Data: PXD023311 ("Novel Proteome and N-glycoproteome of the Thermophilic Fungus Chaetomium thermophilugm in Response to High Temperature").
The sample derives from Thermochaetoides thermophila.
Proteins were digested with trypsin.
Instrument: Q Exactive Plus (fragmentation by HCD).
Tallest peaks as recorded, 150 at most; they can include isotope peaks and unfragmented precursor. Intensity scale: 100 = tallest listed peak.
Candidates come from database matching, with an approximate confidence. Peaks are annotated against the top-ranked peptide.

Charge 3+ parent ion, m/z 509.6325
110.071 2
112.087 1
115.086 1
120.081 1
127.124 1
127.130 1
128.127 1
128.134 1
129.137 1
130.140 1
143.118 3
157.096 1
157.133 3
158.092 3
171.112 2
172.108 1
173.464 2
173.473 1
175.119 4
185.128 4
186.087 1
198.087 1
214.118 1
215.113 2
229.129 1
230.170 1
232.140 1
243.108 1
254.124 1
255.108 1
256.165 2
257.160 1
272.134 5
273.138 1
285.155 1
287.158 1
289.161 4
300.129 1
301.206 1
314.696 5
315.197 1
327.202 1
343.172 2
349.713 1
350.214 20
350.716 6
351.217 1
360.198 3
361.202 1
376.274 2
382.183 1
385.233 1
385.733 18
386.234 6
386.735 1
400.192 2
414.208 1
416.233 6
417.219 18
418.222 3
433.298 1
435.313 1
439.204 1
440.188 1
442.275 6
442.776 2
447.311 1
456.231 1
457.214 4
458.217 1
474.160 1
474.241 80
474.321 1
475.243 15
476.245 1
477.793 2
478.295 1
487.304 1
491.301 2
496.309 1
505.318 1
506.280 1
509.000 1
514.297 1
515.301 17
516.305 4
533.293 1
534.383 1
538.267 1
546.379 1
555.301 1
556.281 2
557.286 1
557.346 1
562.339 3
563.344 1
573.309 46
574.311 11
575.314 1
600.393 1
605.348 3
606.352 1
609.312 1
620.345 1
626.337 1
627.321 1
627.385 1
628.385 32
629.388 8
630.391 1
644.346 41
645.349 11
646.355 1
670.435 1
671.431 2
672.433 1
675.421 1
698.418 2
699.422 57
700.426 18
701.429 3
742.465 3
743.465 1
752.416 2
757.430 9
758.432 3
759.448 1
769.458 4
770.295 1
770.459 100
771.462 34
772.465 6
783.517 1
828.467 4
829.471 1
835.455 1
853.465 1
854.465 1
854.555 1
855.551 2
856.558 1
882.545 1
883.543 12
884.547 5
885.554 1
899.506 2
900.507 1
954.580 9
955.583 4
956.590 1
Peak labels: imm. R-NH3 = 112.09, tag reporter = 127.12, tag reporter = 127.13, tag reporter = 128.13, tag reporter = 128.13, tag reporter = 129.14, tag reporter = 130.14, internal AV-CO = 143.12, internal VG = 157.10, internal LA-CO = 157.13, y1-NH3+ = 158.09, internal AV = 171.11, y1+ = 175.12, internal LA = 185.13, internal GGA = 186.09, internal VGG = 214.12, y2-NH3+ = 215.11, whole tag = 230.17, y2+ = 232.14, internal GGAG = 243.11, internal LAA = 256.17, y3-NH3+ = 272.13, y3-NH3+ M+1 = 273.14, internal AVGG = 285.16, y7++ = 287.16, y3+ = 289.16, b1+ = 301.21, internal AALA = 327.20, y4-NH3+ = 343.17, y4+ = 360.20, y4+ M+1 = 361.20, y5-NH3+ = 400.19, b2+ = 416.23, y5+ = 417.22, y5+ M+1 = 418.22, y6-NH3+ = 457.21, y6-NH3+ M+1 = 458.22, y6+ = 474.24, y6+ M+1 = 475.24, y6+ M+2 = 476.25, a3+ = 487.30, b3+ = 515.30, b3+ M+1 = 516.31, y7-NH3+ = 556.28, y7-NH3+ M+1 = 557.29, y7+ = 573.31, y7+ M+1 = 574.31, y7+ M+2 = 575.31, a4+ = 600.39, y8-NH3+ = 627.32, b4+ = 628.39, b4+ M+1 = 629.39, b4+ M+2 = 630.39, y8+ = 644.35, y8+ M+1 = 645.35, y8+ M+2 = 646.36, a5+ = 671.43, a5+ M+1 = 672.43, b5+ = 699.42, b5+ M+1 = 700.43, b5+ M+2 = 701.43, a6+ = 742.47, a6+ M+1 = 743.47, y9+ = 757.43, y9+ M+1 = 758.43, b6+ = 770.46, b6+ M+1 = 771.46, b6+ M+2 = 772.47, y10+ = 828.47, y10+ M+1 = 829.47, a7+ = 855.55, a7+ M+1 = 856.56, b7+ = 883.54, b7+ M+1 = 884.55, b7+ M+2 = 885.55, y11+ = 899.51, y11+ M+1 = 900.51, b8+ = 954.58, b8+ M+1 = 955.58, b8+ M+2 = 956.59
Rank 1: [+229.1629]-ADVLAALAVGGAGGR
Est. probability: 99%
Modified residues: a TMT 6/10/11-plex tag on the N-terminus; Elemental formula: C63[13C]4H116N19[15N]O20; Theoretical neutral mass: 1525.8779 Da; Error: -1.5 ppm; Intensity explained: 84%; Backbone bonds with an ion: 14 of 14; Species: Chaetomium thermophilum; Measured neutral mass: 1525.876 Da; Order taken from the database: none